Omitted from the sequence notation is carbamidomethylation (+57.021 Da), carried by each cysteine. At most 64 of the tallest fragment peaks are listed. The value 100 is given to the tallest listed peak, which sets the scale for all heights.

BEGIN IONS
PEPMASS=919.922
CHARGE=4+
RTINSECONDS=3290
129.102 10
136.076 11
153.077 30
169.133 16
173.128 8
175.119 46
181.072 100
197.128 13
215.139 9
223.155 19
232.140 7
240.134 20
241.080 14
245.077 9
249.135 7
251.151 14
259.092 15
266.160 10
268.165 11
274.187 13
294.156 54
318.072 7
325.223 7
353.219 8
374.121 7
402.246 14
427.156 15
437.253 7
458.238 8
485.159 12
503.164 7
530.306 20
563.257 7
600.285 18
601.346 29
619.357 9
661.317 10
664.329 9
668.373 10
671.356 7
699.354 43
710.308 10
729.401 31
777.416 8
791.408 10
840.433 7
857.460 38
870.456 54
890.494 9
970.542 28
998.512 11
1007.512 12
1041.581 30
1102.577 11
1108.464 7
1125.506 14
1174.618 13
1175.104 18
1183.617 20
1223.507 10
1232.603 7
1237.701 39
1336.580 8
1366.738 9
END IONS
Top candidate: RGNNSAVGS[Phospho]NADLTIEEDEEEEPVALQQAQQVR
Posterior probability: 99%
Other candidates: none
Matched intensity: 41% | Cleavages seen: 14 of 32 | Source protein: Caveolae-associated protein 2 (Cavin2, Q63918) | Residues: 355-387 | Taxon: Mus musculus | Order taken from the database: R1-A6, G8-A11, D12-E21, P23-V24
Annotated peaks:
y(1) 175.119
internal PVA 268.165
y(2) 274.187
internal EED 374.121
y(3) 402.246
internal EEDE 503.164
y(4) 530.306
b(12)-H3PO4^2 563.257
b(6) 600.285
y(5) 601.346
y(11)^2 619.357
a(7) 671.356
b(7) 699.354
b(14)-H2O^2 710.308
y(6) 729.401
y(7)-NH3 840.433
y(7) 857.460
y(8) 970.542
y(9) 1041.581
b(11) 1108.464
b(12)-H3PO4 1125.506
y(11) 1237.701
y(12) 1366.738

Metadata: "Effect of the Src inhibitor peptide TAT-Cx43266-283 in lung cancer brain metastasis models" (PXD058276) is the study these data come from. Source species: Mus musculus. The protease here was trypsin. Mass spectrometer used: Q Exactive.